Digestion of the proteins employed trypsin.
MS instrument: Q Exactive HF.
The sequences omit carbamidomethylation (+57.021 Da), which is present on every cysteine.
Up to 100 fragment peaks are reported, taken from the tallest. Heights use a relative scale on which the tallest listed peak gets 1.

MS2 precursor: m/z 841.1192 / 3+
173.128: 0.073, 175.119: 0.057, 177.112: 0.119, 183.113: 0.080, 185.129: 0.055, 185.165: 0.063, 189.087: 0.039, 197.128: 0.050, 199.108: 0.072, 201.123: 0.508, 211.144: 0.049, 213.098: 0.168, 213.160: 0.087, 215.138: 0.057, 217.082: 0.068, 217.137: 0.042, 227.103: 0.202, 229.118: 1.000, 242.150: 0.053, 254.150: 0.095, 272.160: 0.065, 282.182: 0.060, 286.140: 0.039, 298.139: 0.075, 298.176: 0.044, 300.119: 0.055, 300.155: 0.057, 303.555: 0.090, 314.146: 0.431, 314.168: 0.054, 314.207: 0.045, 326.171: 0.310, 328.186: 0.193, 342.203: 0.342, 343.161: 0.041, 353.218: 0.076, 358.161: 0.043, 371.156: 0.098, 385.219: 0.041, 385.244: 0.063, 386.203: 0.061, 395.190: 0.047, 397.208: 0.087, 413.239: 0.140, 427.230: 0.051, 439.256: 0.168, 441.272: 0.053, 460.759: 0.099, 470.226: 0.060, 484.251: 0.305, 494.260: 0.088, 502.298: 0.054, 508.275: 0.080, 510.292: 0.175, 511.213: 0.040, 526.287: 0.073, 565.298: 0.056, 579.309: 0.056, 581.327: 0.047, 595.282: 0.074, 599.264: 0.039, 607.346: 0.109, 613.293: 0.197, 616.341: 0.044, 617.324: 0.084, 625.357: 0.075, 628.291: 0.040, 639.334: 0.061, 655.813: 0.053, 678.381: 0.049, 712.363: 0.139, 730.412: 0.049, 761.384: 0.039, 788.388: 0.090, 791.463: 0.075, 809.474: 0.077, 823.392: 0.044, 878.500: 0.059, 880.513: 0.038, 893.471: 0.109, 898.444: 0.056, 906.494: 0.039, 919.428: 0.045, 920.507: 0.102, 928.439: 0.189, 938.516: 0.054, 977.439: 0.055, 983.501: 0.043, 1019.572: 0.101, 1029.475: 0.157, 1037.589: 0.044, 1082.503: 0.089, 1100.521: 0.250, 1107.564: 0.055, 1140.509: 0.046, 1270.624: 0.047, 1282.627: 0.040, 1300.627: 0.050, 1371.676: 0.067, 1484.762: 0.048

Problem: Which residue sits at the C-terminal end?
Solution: Histidine, symbol H.

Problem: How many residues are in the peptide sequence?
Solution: Residue count: 25.

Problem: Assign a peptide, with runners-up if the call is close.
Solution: VEIAPEVLSVIASIATSEVEGITGH [very high, 99%]

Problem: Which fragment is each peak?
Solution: 185.129 [int. IA], 185.165 [int. VL-CO], 189.087 [int. TS], 197.128 [int. IT-H2O], 199.108 [int. PE-CO], 201.123 [a2], 213.098 [y2], 213.160 [int. VL], 215.138 [int. IT], 217.082 [int. SE], 227.103 [int. PE], 229.118 [b2], 254.150 [int. IAS-H2O], 272.160 [int. IAS], 282.182 [int. IAP], 286.140 [int. VEG], 298.139 [int. APE], 300.155 [int. EGI], 314.146 [y3], 314.168 [int. EIA], 314.207 [a3], 326.171 [int. PEV], 342.203 [b3], 358.161 [int. EVE], 385.244 [a4], 397.208 [int. APEV], 413.239 [b4], 427.230 [y4], 439.256 [int. PEVL], 484.251 [y5], 510.292 [b5], 526.287 [int. PEVLS], 595.282 [y6-H2O], 613.293 [y6], 625.357 [int. PEVLSV], 639.334 [b6], 712.363 [y7], 823.392 [y8-H2O], 920.507 [b9-H2O], 928.439 [y9], 938.516 [b9], 1019.572 [b10-H2O], 1029.475 [y10], 1037.589 [b10], 1082.503 [y11-H2O], 1100.521 [y11], 1282.627 [y13-H2O], 1300.627 [y13], 1371.676 [y14], 1484.762 [y15]

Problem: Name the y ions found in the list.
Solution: y2, y3, y4, y5, y6, y7, y9, y10, y11, y13, y14 and y15.